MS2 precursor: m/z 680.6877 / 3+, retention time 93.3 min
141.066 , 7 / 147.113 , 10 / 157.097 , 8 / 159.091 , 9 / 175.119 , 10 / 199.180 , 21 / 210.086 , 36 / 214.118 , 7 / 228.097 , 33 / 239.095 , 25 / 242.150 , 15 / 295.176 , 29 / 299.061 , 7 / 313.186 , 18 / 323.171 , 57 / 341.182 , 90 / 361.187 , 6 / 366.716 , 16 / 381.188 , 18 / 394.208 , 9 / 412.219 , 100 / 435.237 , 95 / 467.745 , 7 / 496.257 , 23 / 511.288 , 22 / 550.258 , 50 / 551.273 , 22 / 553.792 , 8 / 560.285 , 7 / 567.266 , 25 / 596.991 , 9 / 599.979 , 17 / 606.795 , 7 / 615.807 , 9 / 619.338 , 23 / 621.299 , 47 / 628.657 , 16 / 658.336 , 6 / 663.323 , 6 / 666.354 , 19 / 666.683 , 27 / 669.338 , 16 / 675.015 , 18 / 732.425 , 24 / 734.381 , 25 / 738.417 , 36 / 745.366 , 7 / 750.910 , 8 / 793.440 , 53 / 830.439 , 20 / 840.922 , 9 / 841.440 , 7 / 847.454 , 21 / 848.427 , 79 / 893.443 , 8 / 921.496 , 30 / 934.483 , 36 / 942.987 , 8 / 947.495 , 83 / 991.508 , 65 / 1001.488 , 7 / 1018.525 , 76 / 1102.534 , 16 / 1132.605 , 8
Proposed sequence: [Carbamyl]-ISHWLLQQGSDLSEQKK, 99%
Modifications: carbamylation on the N-terminus; Theoretical neutral mass: 2039.0436 Da; Precursor mass error: -1.1 ppm; Intensity explained: 28%; Backbone bonds with an ion: 11 of 16; Source protein: Homeobox-containing protein 1 (HMBOX1, Q6NT76); Neutral mass: 2039.041 Da
Fragment assignments: y1 147.113, b1 157.097, imm(W) 159.091, y6²⁺ 366.716, b3 381.188, y8²⁺ 467.745, y9²⁺ 496.257, b9²⁺ 553.792, y10²⁺ 560.285, b4 567.266, y11-NH3²⁺ 615.807, y5 619.338, y16³⁺ 628.657, prec-NH3³⁺ 675.015, y6 732.425, b6 793.440, y14²⁺ 830.439, y7 847.454, b7 921.496, y8 934.483, y9 991.508, y10-NH3 1102.534

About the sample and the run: The sample originates from Homo sapiens. Experimental condition: strain: U2OS; treatment: untreated; time: 0 h; extract: His10-SUMO-2 conjugate purification (denaturing). The peptides result from digestion with trypsin. Acquired with HCD fragmentation.